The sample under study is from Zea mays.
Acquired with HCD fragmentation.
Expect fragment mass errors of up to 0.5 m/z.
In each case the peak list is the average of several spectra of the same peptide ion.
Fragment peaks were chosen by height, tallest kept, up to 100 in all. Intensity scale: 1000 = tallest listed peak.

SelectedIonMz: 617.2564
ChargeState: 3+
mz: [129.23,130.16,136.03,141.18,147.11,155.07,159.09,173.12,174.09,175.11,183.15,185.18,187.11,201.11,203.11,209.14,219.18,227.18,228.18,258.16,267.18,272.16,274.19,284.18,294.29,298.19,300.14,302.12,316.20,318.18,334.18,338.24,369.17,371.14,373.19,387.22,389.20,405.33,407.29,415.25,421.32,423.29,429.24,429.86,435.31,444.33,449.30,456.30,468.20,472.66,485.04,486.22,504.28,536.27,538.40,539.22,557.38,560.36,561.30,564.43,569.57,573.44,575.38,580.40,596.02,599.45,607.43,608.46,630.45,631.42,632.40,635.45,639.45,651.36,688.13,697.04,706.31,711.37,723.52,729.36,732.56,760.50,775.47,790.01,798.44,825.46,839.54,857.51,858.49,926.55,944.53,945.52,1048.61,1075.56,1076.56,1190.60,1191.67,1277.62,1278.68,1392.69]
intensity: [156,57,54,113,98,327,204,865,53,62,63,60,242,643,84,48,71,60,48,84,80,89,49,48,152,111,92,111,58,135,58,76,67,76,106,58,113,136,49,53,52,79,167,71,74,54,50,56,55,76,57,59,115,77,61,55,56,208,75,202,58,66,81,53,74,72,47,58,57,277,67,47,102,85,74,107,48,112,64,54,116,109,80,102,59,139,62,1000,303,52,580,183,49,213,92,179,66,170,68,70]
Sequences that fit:
  AEADADSDMSPEAHEFK	0.99
Formula: C76H112N20O32S
Calculated monoisotopic mass: 1848.7472 Da
Explained intensity: 59%
Cleavages seen: 15 of 16
Order not shown by the fragments: A1-E2
Peak identities: y7 = 857.51, a2 = 173.12, b2 = 201.11, y8 = 944.53, y7 M+1 = 858.49, y5 = 631.42, y9 = 1075.56, y4 = 560.36, y8 M+1 = 945.52, y10 = 1190.60, y11 = 1277.62, y7^2 = 429.24, y1-18 = 129.23, y2 = 294.29, y15^2 = 825.46, y3-18 = 405.33, y13^2 = 732.56, y6 = 760.50, y12^2 = 697.04, y14^2 = 790.01, y11^2 = 639.45, y1 = 147.11, y9 M+1 = 1076.56, b3 = 272.16, b8 = 775.47, y3 = 423.29, y4 M+1 = 561.30, y10^2 = 596.02, y12 = 1392.69, y11 M+1 = 1278.68, b4-18 = 369.17, y5 M+1 = 632.40, b6 = 573.44, y10 M+1 = 1191.67, b2-18 = 183.15, y7-18 = 839.54, y9^2 = 538.40, b4 = 387.22, y8-18 = 926.55